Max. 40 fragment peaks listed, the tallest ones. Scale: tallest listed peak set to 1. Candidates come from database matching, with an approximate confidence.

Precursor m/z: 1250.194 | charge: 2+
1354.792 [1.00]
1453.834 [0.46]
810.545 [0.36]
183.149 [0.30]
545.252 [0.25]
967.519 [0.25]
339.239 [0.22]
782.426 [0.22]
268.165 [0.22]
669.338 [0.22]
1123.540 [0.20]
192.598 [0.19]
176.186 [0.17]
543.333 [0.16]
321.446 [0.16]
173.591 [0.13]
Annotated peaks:
internal PIG	268.17
internal PWNF	545.25
y8+	810.55
y12+	1354.79
y13+	1453.83
Sequence: YTPIGVC(+57.02)AAIVPWNFPVLLAIGK
P(correct): 60%
Observed mass: 2498.373 Da

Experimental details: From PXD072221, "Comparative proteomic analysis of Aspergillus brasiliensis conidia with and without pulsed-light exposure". The specimen is from Aspergillus brasiliensis CBS 101740. Recorded for this sample: strain: CBS 101740; material: conidia; treatment: untreated control; dose: 0 J/cm2. Digestion protease: trypsin. Measured on Q Exactive HF.